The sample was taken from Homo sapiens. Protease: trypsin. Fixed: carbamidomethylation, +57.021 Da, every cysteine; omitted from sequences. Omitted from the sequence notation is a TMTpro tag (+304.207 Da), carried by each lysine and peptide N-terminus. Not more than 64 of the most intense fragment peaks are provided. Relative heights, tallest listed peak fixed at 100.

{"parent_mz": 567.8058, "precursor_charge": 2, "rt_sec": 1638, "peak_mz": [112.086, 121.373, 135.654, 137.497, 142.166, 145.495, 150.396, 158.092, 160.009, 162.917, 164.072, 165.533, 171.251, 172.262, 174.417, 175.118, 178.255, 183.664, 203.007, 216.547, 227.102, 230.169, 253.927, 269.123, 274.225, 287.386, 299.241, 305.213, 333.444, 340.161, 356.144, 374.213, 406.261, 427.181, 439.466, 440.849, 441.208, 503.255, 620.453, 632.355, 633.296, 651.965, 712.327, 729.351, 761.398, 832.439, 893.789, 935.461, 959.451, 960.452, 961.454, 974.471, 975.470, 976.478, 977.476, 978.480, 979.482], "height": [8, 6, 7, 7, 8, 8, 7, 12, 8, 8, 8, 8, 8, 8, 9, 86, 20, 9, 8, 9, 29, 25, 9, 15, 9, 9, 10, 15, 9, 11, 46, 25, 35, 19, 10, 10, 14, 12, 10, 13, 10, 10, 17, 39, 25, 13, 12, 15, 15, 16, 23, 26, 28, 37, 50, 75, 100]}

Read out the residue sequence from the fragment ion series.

The precursor at m/z 567.8058 with charge 2+ has a neutral mass of 1133.597 Da.

y series, C-terminal residue first, counted from water plus a proton (19.018):
y1 175.118: +156.100 = R
y3 374.213: +199.095 = perhaps A + Q (order unknown)
y4 503.255: +129.042 = E
y6 729.351: +226.096 = perhaps E + P (order unknown)
Difference between MH+ and the last y ion: 405.25 = T with the terminal +304.21

We read the b series from the N-terminus, starting from a proton (1.007):
b1 406.261: +405.254 = T with the terminal +304.21
b3 632.355: +226.094 = perhaps E + P (order unknown)
b4 761.398: +129.043 = E
b5 832.439: +71.041 = A
Gap from the last b ion to MH+ - H2O: 284.15 = perhaps Q + R (order unknown)

Across the two ladders, b 832.439 to the complement of y 175.118: 128.05 = Q

Together the steps give T<226.094>EAQR, with each open stretch written as its mass.

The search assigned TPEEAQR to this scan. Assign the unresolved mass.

226.094 Da is PE, whose residues add up to 226.095.
The whole peptide comes to 1133.600 Da, against 1133.597 measured.

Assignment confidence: 0.95
Annotated peaks:
y(1)+	175.118
y(3)+	374.213
y(4)+	503.255
y(6)+	729.351
b(1)+	406.261
b(3)+	632.355
b(4)+	761.398
b(5)+	832.439
y(1)-NH3+	158.092
y(6)-NH3+	712.327
int PEE	356.144
int PEEA	427.181
imm R-NH3	112.086
intact tag	305.213